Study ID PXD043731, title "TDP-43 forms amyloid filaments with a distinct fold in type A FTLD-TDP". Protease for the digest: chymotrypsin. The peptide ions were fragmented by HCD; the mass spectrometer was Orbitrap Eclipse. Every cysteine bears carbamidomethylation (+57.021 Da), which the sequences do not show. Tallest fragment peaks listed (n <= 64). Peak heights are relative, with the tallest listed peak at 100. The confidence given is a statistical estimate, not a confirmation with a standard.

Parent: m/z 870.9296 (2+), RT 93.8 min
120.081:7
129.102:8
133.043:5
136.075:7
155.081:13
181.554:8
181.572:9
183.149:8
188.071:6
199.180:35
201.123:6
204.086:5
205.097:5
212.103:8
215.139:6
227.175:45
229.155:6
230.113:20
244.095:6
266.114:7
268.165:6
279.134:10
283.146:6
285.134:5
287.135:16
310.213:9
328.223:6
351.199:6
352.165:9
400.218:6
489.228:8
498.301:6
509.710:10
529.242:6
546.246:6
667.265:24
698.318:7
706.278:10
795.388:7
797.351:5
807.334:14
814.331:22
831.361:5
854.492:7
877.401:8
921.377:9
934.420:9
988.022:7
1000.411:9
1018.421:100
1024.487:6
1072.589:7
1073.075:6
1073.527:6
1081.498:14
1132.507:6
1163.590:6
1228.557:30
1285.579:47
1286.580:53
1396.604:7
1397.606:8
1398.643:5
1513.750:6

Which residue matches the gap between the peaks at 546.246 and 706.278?
Between the peaks lies a gap of 160.032, matching cysteine (C) with carbamidomethylation, for which the residue mass is 160.031.

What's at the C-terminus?
W, tryptophan.

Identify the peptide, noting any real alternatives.
ILTQGPLPNTCGHFW (0.99)

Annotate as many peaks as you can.
* 120.081 = F immonium
* 133.043 = C(cam) immonium
* 155.081 = internal GP
* 199.180 = a2
* 205.097 = y1
* 212.103 = internal PN
* 215.139 = internal LT
* 227.175 = b2
* 230.113 = internal TQ
* 268.165 = internal GPL
* 285.134 = internal HF
* 287.135 = internal TQG
* 310.213 = b3-18
* 328.223 = b3
* 352.165 = y2
* 400.218 = internal LTQG
* 489.228 = y3
* 509.710 = y8^2+
* 546.246 = y4
* 667.265 = internal PNTCGH
* 698.318 = y12-18^2+
* 706.278 = y5
* 807.334 = y6
* 921.377 = y7
* 1000.411 = y8-18
* 1018.421 = y8
* 1228.557 = y10
* 1285.579 = y11
* 1286.580 = y11 M+1
* 1396.604 = y12-17
* 1397.606 = y12-17 M+1